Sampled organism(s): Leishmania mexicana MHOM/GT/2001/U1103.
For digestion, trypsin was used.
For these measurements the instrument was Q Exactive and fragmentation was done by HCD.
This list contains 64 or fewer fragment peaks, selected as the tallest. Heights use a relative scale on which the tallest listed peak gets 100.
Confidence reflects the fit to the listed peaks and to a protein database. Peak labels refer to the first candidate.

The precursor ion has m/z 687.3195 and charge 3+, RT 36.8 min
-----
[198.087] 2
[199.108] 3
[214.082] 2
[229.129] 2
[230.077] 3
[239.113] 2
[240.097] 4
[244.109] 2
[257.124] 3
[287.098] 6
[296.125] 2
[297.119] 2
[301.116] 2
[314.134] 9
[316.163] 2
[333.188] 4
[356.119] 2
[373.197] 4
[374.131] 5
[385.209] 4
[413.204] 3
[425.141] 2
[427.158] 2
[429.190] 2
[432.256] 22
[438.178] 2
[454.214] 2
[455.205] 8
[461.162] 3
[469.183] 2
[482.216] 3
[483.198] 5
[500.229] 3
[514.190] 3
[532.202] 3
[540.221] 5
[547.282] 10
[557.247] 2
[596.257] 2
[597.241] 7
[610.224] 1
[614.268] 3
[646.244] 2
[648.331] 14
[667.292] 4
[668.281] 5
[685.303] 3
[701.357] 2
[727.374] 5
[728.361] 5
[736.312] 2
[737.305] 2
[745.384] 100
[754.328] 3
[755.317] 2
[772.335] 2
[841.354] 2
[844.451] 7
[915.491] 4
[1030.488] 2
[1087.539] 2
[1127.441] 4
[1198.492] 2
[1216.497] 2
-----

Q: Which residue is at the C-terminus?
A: That is arginine (R).

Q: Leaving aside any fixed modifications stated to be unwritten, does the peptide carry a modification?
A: No, none.

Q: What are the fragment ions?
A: {"y3": 333.188, "y4": 432.256, "y5": 547.282, "y6": 648.331, "y7": 745.384, "y7^2+": 373.197, "y8": 844.451, "y9": 915.491, "y11": 1087.539, "b2": 257.124, "b4": 500.229, "b5": 557.247, "b6": 614.268, "b7": 685.303, "b8": 772.335, "b14": 1216.497, "y3-17": 316.163, "y7-18": 727.374, "y7-17": 728.361, "b2-18": 239.113, "b2-17": 240.097, "b3-17": 297.119, "b4-18": 482.216, "b4-17": 483.198, "b5-17": 540.221, "b6-18": 596.257, "b6-17": 597.241, "b7-18": 667.292, "b7-17": 668.281, "b8-18": 754.328, "b8-17": 755.317, "b9-18": 841.354, "b13-18": 1127.441, "b14-18": 1198.492, "a2": 229.129, "int PT": 199.108, "int GGD": 230.077, "int GW": 244.109, "int GGGD": 287.098, "int PTD-18": 296.125, "int GGDA": 301.116, "int PTD": 314.134, "int VPTD": 413.204, "int QGWG": 429.190}

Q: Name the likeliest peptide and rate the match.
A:
#1 QQGWGGASSGGGDAVPTDVSAR - 0.99

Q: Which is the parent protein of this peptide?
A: Soluble NSF attachment protein, SNAP family protein (LMXM_02_0310, E9AJJ4), residues 35 to 56.

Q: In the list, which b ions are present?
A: b2, b4, b5, b6, b7, b8 and b14.

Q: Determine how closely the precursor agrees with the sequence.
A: Calculated m/z 687.3191 implies an error of +0.6 ppm.

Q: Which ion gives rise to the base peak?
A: The ion y7 gives the peak at m/z 745.384; it corresponds to the last 7 residues (PTDVSAR), charge 1+.